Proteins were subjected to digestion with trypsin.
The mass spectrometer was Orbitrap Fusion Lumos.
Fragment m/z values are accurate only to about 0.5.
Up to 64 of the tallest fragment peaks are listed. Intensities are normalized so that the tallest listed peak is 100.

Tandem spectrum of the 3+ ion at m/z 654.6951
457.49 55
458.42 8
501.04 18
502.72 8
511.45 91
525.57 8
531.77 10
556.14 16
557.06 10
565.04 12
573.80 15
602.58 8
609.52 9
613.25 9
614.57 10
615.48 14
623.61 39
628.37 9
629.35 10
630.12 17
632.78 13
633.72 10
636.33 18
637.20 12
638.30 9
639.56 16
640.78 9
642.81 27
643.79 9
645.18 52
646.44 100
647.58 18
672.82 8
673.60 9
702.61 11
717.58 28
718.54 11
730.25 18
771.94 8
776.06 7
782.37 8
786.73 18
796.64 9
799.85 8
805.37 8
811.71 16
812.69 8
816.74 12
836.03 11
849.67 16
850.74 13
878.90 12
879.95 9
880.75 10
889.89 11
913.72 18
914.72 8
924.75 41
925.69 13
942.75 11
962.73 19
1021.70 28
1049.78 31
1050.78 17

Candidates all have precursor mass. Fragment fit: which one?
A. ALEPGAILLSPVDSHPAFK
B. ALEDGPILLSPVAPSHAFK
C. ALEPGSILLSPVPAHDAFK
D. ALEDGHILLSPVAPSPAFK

D - ALEDGHILLSPVAPSPAFK. Matches (b and y ions) = 4 for A, 4 for B, 4 for C and 15 for D.

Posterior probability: 0.99
Annotated peaks: 646.44 y6, 457.49 y9++, 623.61 b12++ or b6, 1049.78 b10, 717.58 y7, 962.73 b9, 647.58 y6 13C, 501.04 y10++, 913.72 y9, 1050.78 b10 13C, 849.67 b8, 816.74 y8, 889.89 y17++, 799.85 b16++, 525.57 b10++, 914.72 y9 13C